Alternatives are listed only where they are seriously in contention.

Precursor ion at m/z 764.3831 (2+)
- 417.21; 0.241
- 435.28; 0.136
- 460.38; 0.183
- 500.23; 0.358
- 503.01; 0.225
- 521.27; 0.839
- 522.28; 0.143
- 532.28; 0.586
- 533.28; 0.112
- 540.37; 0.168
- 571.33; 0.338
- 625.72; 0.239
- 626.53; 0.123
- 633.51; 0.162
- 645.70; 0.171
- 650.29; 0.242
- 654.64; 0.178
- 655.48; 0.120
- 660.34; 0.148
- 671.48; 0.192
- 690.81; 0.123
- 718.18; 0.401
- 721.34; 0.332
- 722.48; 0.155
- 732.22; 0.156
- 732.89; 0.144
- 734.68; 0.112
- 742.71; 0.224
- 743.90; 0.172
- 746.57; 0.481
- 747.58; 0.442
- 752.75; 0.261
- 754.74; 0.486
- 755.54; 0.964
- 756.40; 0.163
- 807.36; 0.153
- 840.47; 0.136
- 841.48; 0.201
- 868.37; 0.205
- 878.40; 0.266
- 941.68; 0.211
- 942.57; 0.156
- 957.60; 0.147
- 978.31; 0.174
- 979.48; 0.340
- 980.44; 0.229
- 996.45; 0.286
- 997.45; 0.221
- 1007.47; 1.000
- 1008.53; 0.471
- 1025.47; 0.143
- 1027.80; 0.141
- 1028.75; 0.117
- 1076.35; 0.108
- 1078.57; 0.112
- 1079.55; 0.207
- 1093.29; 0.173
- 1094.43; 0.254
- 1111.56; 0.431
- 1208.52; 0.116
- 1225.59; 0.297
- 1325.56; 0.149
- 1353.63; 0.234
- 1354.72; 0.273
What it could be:
1) LFRDQFAESMQR 99%
Modified residues: none
Calculated monoisotopic mass: 1526.7300 Da
Mass error: +14.2 ppm
Intensity explained: 47%
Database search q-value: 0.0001
Residues whose order the peaks leave open: L1-R3, S9-M10
Matched peaks:
- 417.21; 0.241 = b3
- 435.28; 0.136 = ?
- 460.38; 0.183 = ?
- 500.23; 0.358 = ?
- 503.01; 0.225 = ?
- 521.27; 0.839 = y4
- 522.28; 0.143 = y4 13C
- 532.28; 0.586 = b4
- 533.28; 0.112 = b4 13C
- 540.37; 0.168 = ?
- 571.33; 0.338 = ?
- 625.72; 0.239 = ?
- 626.53; 0.123 = ?
- 633.51; 0.162 = ?
- 645.70; 0.171 = ?
- 650.29; 0.242 = y5
- 654.64; 0.178 = ?
- 655.48; 0.120 = ?
- 660.34; 0.148 = b5
- 671.48; 0.192 = ?
- 690.81; 0.123 = ?
- 718.18; 0.401 = ?
- 721.34; 0.332 = y6
- 722.48; 0.155 = y6 13C
- 732.22; 0.156 = ?
- 732.89; 0.144 = ?
- 734.68; 0.112 = ?
- 742.71; 0.224 = ?
- 743.90; 0.172 = ?
- 746.57; 0.481 = ?
- 747.58; 0.442 = ?
- 752.75; 0.261 = ?
- 754.74; 0.486 = ?
- 755.54; 0.964 = precursor-H2O(2+)
- 756.40; 0.163 = ?
- 807.36; 0.153 = b6
- 840.47; 0.136 = ?
- 841.48; 0.201 = ?
- 868.37; 0.205 = y7
- 878.40; 0.266 = b7
- 941.68; 0.211 = ?
- 942.57; 0.156 = ?
- 957.60; 0.147 = ?
- 978.31; 0.174 = ?
- 979.48; 0.340 = ?
- 980.44; 0.229 = ?
- 996.45; 0.286 = y8
- 997.45; 0.221 = y8 13C
- 1007.47; 1.000 = b8
- 1008.53; 0.471 = b8 13C
- 1025.47; 0.143 = ?
- 1027.80; 0.141 = ?
- 1028.75; 0.117 = ?
- 1076.35; 0.108 = ?
- 1078.57; 0.112 = ?
- 1079.55; 0.207 = ?
- 1093.29; 0.173 = ?
- 1094.43; 0.254 = b9 or y9-NH3
- 1111.56; 0.431 = y9
- 1208.52; 0.116 = b10-NH3
- 1225.59; 0.297 = b10
- 1325.56; 0.149 = ?
- 1353.63; 0.234 = b11
- 1354.72; 0.273 = ?

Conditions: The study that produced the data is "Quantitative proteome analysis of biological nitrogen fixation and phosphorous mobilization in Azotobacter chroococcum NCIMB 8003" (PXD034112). Sample details: organism: Azotobacter chroococcum; strain: NCIMB 8003; material: cells. Protein digestion was performed with trypsin. MS instrument: Orbitrap Fusion | fragmentation: CID. Fragment masses are of low resolution, good to about 0.5 m/z.